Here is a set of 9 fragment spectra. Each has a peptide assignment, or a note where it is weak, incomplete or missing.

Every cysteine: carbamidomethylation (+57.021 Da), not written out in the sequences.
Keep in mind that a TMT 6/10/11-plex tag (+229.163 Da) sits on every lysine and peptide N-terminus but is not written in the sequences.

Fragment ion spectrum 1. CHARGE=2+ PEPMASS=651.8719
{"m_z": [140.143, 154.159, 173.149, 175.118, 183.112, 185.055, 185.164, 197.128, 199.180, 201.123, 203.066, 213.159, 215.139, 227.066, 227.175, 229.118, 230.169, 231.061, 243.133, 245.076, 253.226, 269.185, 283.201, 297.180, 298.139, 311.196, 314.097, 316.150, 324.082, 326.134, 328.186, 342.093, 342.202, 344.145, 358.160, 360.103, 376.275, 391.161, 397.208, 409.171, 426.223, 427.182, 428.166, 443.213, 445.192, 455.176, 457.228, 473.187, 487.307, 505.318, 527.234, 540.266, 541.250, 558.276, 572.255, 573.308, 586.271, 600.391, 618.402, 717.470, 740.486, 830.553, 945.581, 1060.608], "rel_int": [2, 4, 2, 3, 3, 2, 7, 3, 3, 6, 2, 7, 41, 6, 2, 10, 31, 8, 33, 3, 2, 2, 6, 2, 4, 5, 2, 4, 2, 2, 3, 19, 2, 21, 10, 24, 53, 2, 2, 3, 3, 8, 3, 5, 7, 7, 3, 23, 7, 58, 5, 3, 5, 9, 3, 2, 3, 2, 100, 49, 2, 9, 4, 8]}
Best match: not identified
Measured neutral mass: 1301.729 Da

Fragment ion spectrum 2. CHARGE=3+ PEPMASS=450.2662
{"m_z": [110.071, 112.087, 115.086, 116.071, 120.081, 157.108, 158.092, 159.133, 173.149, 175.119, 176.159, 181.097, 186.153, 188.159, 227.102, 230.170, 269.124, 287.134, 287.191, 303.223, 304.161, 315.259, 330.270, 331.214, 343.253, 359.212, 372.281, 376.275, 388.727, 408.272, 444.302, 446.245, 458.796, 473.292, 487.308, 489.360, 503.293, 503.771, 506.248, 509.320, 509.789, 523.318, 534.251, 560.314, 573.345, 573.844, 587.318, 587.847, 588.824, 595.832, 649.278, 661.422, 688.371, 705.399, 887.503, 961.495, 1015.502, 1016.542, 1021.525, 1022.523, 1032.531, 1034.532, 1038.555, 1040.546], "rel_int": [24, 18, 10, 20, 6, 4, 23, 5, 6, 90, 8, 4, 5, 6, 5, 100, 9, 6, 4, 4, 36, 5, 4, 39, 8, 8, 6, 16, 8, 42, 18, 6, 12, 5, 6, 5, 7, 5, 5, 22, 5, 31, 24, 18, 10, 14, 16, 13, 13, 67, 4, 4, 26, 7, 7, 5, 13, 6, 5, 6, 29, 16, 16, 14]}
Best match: TLEDKER - 90%
Elemental formula: C52[13C]8H103N13[15N]2O19
Explained intensity: 43%
Protein match: Short stop, isoform H (shot, A1Z9J3)
Protein's organism: Drosophila melanogaster
Measured neutral mass: 1347.777 Da
Assignments: 175.119 y1, 304.161 y2, 661.422 y3, 388.727 y4++, 509.789 y6++, 331.214 b1, 444.302 b2, 573.345 b3, 688.371 b4, 523.318 b5++, 157.108 y1-H2O, 158.092 y1-NH3, 287.134 y2-NH3, 303.223 a1, 112.087 imm(R-NH3), 230.170 whole tag

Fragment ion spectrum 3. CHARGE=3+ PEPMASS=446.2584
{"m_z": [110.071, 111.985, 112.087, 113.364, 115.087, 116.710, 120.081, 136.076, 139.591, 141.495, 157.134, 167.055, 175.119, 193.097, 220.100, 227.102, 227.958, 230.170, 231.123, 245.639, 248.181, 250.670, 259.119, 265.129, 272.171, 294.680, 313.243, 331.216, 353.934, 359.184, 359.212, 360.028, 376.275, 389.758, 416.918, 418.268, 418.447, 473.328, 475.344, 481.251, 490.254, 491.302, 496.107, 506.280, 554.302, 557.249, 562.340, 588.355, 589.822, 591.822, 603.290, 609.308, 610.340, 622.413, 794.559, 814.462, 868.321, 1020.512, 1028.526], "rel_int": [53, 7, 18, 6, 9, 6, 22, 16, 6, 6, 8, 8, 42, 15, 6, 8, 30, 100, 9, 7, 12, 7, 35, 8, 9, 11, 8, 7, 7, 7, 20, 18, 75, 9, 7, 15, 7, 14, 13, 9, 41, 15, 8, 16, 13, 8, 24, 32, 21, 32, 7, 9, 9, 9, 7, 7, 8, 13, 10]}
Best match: EFSRPDK - 70%
Measured neutral mass: 1335.753 Da
Assignments: 376.275 y1, 491.302 y2, 588.355 y3, 294.680 y3++, 359.212 b1, 506.280 b2, 481.251 b6++, 814.462 y5-NH3, 331.216 a1, 112.087 imm(R-NH3), 120.081 imm(F), 230.170 whole tag

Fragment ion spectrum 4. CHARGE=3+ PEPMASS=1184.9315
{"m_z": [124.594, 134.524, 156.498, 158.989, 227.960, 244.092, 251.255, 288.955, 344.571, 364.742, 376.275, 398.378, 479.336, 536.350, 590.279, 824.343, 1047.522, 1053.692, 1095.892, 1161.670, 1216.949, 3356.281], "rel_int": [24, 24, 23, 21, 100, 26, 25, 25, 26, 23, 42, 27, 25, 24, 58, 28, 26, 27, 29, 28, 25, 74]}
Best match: no confident match
Measured neutral mass: 3551.773 Da

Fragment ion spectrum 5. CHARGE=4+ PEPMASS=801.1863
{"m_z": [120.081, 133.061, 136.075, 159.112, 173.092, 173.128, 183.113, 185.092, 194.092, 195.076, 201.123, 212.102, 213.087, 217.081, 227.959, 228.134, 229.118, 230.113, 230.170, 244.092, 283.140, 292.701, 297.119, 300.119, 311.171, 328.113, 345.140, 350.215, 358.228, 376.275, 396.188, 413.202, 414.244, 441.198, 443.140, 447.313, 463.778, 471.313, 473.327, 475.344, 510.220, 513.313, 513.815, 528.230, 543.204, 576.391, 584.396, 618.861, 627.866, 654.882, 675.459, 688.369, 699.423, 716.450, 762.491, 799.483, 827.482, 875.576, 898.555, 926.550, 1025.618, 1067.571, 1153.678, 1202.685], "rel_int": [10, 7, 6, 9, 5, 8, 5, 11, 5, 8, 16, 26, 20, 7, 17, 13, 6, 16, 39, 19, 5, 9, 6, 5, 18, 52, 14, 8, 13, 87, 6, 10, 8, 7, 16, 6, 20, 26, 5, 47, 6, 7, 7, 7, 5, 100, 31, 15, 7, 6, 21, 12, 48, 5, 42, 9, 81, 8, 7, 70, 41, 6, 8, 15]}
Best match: not identified
Measured neutral mass: 3200.716 Da

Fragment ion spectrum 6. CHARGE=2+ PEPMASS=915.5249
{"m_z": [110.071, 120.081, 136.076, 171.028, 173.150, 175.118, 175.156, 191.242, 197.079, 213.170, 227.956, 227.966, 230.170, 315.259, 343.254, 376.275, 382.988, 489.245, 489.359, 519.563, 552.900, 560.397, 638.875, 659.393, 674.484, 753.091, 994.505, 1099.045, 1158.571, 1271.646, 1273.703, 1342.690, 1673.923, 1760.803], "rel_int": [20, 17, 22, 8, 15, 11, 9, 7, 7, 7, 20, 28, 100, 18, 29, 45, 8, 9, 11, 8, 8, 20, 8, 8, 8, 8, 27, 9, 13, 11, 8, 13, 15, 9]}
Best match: LTNTGYDYLALK - 95%
Elemental formula: C79[13C]8H138N16[15N]2O24
Explained intensity: 50%
Measured neutral mass: 1829.035 Da
Assignments: 376.275 y1, 489.359 y2, 560.397 y3, 343.254 b1, 659.393 b4, 994.505 b7, 315.259 a1, 136.076 imm(Y), 230.170 whole tag

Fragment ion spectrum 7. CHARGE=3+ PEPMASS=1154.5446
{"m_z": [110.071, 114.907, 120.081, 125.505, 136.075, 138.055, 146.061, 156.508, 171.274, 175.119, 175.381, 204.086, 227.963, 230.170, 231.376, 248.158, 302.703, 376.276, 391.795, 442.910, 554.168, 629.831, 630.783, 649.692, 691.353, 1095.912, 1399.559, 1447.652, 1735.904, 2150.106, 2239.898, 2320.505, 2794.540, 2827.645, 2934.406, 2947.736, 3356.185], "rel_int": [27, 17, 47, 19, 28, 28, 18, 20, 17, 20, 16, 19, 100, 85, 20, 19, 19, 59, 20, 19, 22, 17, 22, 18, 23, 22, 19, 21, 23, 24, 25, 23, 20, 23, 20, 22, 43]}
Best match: unassigned
Measured neutral mass: 3460.612 Da

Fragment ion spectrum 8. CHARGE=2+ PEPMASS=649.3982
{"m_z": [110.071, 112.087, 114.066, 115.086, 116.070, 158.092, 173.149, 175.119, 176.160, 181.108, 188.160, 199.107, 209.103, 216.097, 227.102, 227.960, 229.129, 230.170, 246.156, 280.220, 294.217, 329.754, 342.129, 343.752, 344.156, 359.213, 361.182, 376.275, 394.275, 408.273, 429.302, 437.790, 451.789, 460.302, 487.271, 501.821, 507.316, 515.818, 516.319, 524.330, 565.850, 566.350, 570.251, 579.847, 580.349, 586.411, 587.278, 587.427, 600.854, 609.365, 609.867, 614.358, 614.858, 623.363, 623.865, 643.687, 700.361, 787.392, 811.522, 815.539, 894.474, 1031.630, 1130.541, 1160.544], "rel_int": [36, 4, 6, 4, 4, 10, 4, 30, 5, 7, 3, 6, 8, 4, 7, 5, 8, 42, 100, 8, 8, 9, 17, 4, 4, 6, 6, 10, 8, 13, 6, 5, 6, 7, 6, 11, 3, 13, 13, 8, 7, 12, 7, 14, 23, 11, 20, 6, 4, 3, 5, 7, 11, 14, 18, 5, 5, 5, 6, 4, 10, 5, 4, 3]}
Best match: none found
Measured neutral mass: 1296.782 Da

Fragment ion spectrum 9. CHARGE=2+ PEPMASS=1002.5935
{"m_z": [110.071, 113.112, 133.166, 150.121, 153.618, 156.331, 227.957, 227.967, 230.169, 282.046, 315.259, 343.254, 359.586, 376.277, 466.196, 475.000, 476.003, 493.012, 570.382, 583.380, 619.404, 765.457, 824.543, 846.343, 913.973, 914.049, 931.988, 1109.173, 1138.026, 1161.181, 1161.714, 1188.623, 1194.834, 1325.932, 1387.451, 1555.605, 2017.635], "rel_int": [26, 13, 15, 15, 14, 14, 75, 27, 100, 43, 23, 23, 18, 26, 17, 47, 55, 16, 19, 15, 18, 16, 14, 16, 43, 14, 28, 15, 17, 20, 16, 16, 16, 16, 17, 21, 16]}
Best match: unidentified
Measured neutral mass: 2003.172 Da

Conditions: The sample is from Drosophila melanogaster. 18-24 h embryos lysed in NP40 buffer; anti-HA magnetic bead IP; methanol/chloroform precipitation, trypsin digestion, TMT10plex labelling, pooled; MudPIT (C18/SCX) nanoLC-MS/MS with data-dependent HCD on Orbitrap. The sample: material: embryos; time: 18-24 h after egg laying; extract: anti-HA immunoprecipitation; mixed conditions: BRWD3-HA IP and Oregon-R control IP, 3 replicates each. The digestion used trypsin. Instrument and fragmentation method: Orbitrap Fusion, HCD.